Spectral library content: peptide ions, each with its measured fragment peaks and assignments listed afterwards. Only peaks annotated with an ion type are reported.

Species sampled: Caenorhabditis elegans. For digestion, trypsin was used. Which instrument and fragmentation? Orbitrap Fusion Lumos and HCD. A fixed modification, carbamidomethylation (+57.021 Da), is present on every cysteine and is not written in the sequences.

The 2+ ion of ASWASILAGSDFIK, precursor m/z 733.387
120.081;16 "immonium F" / 129.103;7 "y1-H2O" / 147.113;14 "y1" / 159.078;12 "b2" / 159.092;60 "immonium W" / 173.128;9 "SI-CO internal" / 201.124;11 "SI internal" / 260.197;11 "y2" / 327.147;52 "b3-H2O" / 345.158;29 "b3"
398.185;10 "b4-H2O" / 407.266;16 "y3" / 416.195;15 "b4" / 485.215;11 "b5-H2O" / 503.223;8 "b5" / 666.350;62 "y6" / 737.387;77 "y7" / 850.469;100 "y8" / 963.555;45 "y9" / 1050.584;90 "y10"
1121.622;47 "y11"
ID confidence: 99%

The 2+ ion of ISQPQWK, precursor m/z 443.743
129.102;22 "y1-H2O" / 130.086;13 "y1-NH3" / 147.113;24 "y1" / 173.129;21 "a2" / 183.113;6 "b2-H2O" / 201.124;15 "b2" / 333.194;46 "y2" / 412.202;16 "PQW internal" / 461.255;8 "y3" / 558.307;100 "y4"
669.342;26 "y5-NH3" / 686.359;8 "y5" / 756.379;6 "y6-NH3" / 773.399;61 "y6"
ID confidence: 99%